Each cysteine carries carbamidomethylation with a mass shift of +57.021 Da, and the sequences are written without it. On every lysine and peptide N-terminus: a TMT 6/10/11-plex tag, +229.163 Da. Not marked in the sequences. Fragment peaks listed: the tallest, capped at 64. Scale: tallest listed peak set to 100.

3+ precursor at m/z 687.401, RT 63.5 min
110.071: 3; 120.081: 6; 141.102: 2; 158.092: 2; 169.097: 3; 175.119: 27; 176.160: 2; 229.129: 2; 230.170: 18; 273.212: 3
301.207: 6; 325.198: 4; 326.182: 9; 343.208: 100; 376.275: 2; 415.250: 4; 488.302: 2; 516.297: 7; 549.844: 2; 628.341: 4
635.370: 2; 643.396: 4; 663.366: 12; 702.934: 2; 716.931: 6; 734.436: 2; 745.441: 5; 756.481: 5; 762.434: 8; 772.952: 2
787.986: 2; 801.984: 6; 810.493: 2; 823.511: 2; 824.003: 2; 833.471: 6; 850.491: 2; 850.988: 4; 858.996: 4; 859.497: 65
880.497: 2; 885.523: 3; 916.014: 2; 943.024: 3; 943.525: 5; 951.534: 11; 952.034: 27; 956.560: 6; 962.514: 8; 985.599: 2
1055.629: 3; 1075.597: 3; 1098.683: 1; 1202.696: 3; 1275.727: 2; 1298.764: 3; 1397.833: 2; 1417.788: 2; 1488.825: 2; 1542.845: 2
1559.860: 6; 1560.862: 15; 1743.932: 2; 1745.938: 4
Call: ANTFVAELKGLDPAR (0.99)
Mods: only the fixed ones
Matched intensity: 74%
Bond coverage: 13 of 14
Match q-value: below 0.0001
From protein: Malate dehydrogenase, mitochondrial (Mdh2, P08249)
Organism: Mus musculus
Observed mass: 2059.181 Da
Order taken from the database: P13-A14
Interpreted peaks: 175.119: y1, 343.208: y3, 628.341: y6, 985.599: y7, 1098.683: y8, 549.844: y8^2, 1298.764: y10, 1397.833: y11, 772.952: y12^2, 880.497: y14^2, 301.207: b1, 415.250: b2, 516.297: b3, 663.366: b4, 762.434: b5, 833.471: b6, 962.514: b7, 1075.597: b8, 716.931: b9^2, 745.441: b10^2, 801.984: b11^2, 859.497: b12^2, 158.092: y1-NH3, 229.129: y2-NH3, 325.198: y3-H2O, 326.182: y3-NH3, 850.491: b12-H2O^2, 850.988: b12-NH3^2, 273.212: a1, 488.302: a3, 635.370: a4, 734.436: a5, 141.102: internal-PA-CO, 169.097: internal-PA, 643.396: internal-KGLD, 120.081: Imm-F, 230.170: whole tag

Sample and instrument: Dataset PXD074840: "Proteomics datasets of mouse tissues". The sample derives from Mus musculus. The sample: strain: C57BL/6N; sex: male and female mixed in TMT set. Cleavage enzyme: trypsin. MS2 spectra: HCD, acquired on Orbitrap Exploris 240.